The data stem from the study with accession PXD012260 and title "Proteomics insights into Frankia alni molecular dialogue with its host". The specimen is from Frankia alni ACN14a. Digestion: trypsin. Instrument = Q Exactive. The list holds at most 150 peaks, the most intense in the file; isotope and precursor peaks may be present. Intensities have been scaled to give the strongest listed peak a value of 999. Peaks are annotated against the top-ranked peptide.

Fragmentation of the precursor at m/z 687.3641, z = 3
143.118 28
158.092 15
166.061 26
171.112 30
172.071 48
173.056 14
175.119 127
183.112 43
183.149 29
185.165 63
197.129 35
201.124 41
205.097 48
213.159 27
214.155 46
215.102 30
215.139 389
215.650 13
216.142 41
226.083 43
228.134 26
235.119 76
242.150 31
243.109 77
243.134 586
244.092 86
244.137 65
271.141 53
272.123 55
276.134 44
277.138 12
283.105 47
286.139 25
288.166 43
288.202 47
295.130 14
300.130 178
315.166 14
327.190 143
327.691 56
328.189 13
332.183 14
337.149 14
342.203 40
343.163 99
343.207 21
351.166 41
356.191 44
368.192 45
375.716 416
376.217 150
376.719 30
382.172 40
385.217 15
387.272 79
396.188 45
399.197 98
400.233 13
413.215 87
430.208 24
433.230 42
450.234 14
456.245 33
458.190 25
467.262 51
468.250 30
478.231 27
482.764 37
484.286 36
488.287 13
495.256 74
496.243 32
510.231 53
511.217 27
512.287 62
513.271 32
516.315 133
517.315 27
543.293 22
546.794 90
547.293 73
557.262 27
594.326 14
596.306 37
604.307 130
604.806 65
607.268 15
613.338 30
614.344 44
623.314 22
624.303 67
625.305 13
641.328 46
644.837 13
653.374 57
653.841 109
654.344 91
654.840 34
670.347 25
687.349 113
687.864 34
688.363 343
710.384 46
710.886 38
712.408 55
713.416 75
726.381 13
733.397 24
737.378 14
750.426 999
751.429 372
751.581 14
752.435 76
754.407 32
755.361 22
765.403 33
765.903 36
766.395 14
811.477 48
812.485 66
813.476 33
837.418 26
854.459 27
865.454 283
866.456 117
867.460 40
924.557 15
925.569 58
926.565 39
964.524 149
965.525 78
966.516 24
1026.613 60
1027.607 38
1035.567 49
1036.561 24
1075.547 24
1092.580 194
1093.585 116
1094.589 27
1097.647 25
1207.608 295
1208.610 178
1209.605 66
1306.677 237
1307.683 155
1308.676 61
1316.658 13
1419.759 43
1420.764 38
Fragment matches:
y1: 175.119
y2: 288.202
y3: 387.272
y4: 516.315
y5: 653.374
y5++: 327.190
y6: 750.426
y6++: 375.716
y7: 865.454
y7++: 433.230
y8: 964.524
y8++: 482.764
y9: 1035.567
y10: 1092.580
y10++: 546.794
y11: 1207.608
y11++: 604.307
y12: 1306.677
y12++: 653.841
y13: 1419.759
y13++: 710.384
b2: 243.134
b3: 342.203
b5: 513.271
b6: 641.328
b7: 754.407
b16++: 837.418
y1-NH3: 158.092
y6-NH3: 733.397
y10-NH3: 1075.547
y12-H2O++: 644.837
y14-H2O++: 765.403
y14-NH3++: 765.903
b5-H2O: 495.256
b5-NH3: 496.243
b6-H2O: 623.314
b6-NH3: 624.303
b7-NH3: 737.378
a2: 215.139
internal AV-CO: 143.118
internal AV: 171.112
internal GN: 172.071
internal DG: 173.056
internal IV-CO: 185.165
internal IV: 213.159
internal QI-CO: 214.155
internal VD: 215.102
internal GAV: 228.134
internal PH: 235.119
internal QI: 242.150
internal NQ: 243.109
internal DGA: 244.092
internal VGN: 271.141
internal VDG: 272.123
internal EVG: 286.139
internal GNQ: 300.130
internal IVD: 328.189
internal VDGA: 343.163
internal NQI: 356.191
internal VGNQ: 399.197
internal GNQI: 413.215
internal QIVD: 456.245
a2 M+1: 216.142
b2 M+1: 244.137
y5++ M+1: 327.691
b3 M+1: 343.207
y6++ M+1: 376.217
y6++ M+2: 376.719
y4 M+1: 517.315
y10++ M+1: 547.293
y11++ M+1: 604.806
b6-NH3 M+1: 625.305
y12++ M+1: 654.344
y12++ M+2: 654.840
y13++ M+1: 710.886
y6 M+1: 751.429
y6 M+2: 752.435
y7 M+1: 866.456
y7 M+2: 867.460
y8 M+1: 965.525
y10 M+1: 1093.585
y10 M+2: 1094.589
y11 M+1: 1208.610
y11 M+2: 1209.605
y12 M+1: 1307.683
y12 M+2: 1308.676
y13 M+1: 1420.764
Proposed peptide: IEVGNQIVDGAVDPHEVLR
Reliability: 0.99
Theoretical neutral mass: 2059.0698 Da
Explained intensity: 78%
Cleavages seen: 16 of 18
Protein: DNA-directed RNA polymerase subunit beta' (rpoC, Q0RRS9)
Position in protein: 1080-1098
Organism: Frankia alni
Precursor neutral mass: 2059.070 Da
Order not fixed by the main ion series: I1-E2, G4-N5